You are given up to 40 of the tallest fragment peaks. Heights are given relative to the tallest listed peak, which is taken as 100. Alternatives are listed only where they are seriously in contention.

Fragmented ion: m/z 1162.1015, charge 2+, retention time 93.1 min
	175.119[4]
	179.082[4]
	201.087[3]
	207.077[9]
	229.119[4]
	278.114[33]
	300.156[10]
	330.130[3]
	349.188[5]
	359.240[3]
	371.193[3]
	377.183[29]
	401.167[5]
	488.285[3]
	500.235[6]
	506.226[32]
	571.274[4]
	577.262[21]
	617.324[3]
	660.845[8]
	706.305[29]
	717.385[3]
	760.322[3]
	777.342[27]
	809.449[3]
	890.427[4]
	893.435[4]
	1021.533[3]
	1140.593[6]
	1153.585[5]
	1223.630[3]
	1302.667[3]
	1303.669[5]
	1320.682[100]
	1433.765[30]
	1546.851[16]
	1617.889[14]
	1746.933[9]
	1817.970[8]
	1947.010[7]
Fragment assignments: y11 (1320.682), b2 (278.114), b4 (506.226), y12 (1433.765), b3 (377.183), b6 (706.305), b7 (777.342), b5 (577.262), y13 (1546.851), y14 (1617.889), int(AVE) (300.156), b1 (207.077), y15 (1746.933), y16 (1817.970), y11²⁺ (660.845), y17 (1947.010), a3 (349.188), int(EAEA) (401.167), precursor-NH3²⁺ (1153.585), b12 13C (1303.669), y7 (893.435), y1 (175.119), int(VE) (229.119), a1 (179.082), b8 (890.427), int(EAE) (330.130), y5 (617.324), y12²⁺ (717.385), b12 (1302.667), int(AVEA) (371.193), y4 (488.285), y10 (1223.630), y14²⁺ (809.449), y8 (1021.533), int(EA) (201.087), y3 (359.240)
Matches:
* (+43.01)-YAVEAEALLPTTKFEEEIAR	highly likely, 90%
Monoisotopic mass: 2322.1743 Da
Share of listed intensity explained: 96%
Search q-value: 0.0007
From protein: Putative agmatinase 2 (speB, A0A0S4KUT0)
Measured neutral mass: 2322.188 Da
Order not shown by the fragments: F14-E15, I18-A19

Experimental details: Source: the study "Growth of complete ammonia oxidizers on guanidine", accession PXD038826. The sample originates from Candidatus Nitrospira inopinata. Cleaved with trypsin. The instrument was Q Exactive HF, and the fragmentation method was HCD.